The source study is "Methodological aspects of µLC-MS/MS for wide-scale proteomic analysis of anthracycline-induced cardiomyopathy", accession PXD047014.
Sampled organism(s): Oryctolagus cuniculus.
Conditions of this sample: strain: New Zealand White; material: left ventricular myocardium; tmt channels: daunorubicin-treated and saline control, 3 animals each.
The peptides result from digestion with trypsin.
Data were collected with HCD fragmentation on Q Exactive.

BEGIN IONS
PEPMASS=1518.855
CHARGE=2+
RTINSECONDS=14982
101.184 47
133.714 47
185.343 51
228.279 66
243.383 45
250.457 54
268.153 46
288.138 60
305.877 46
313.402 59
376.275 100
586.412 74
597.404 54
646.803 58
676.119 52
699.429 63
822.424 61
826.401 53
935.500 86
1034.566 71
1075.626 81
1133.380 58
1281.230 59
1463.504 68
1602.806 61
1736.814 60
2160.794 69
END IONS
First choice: [+229.1629]-ESVNYLVSQQNMLLIPASFSPLK[+229.1629]
P(correct): 0.90
Mods: a TMT 6/10/11-plex tag on the N-terminus and a TMT 6/10/11-plex tag on K23
Formula: C133[13C]8H228N30[15N]2O39S
Theoretical neutral mass: 3035.6771 Da
Backbone bonds with an ion: 6 of 22
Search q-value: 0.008
From protein: Nipsnap homolog 3A (NIPSNAP3A, G1SU01)
Position in protein: 225-247
Taxon: Oryctolagus cuniculus
Observed mass: 3035.695 Da
Stretches of unproven order: E1-Y5, S8-I15, P16-S20, P21-L22
Matched peaks: [(376.275, "y1"), (935.500, "b6"), (1075.626, "y8"), (586.412, "y3"), (1034.566, "b7"), (699.429, "y11-NH3++"), (822.424, "b5")]